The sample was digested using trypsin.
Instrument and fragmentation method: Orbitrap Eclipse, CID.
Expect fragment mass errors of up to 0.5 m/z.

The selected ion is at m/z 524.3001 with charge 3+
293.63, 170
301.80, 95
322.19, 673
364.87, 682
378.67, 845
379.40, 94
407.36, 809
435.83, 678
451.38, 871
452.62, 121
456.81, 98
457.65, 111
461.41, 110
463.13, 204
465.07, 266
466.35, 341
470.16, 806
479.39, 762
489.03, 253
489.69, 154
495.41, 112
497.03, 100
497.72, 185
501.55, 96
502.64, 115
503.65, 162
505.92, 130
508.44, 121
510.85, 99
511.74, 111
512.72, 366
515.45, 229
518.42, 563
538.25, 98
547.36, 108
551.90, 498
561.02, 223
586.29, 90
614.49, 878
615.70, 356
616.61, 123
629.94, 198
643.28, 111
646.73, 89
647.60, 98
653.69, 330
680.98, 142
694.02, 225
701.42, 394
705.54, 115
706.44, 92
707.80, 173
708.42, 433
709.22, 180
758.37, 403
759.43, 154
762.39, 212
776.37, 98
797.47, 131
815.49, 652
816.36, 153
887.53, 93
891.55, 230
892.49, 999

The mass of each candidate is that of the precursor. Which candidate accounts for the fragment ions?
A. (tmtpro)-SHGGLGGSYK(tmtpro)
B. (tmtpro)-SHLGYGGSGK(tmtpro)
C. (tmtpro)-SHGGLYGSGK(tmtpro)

Candidate A. Match counts for b and y ions: 16 for A, 7 for B and 11 for C.

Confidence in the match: 0.99
Fragment annotation: b4(2+) 322.19, b5(2+) 378.67, b6(2+) 407.36, b7(2+) 435.83, y1 451.38, y6(2+) 465.07, b8(2+) 479.39, parent-H2O(3+) 518.42, b9(2+) 561.02, b3 586.29, y2 614.49, b4 643.28, y3 701.42, y4 758.37, y4+i 759.43, y5 815.49, y5+i 816.36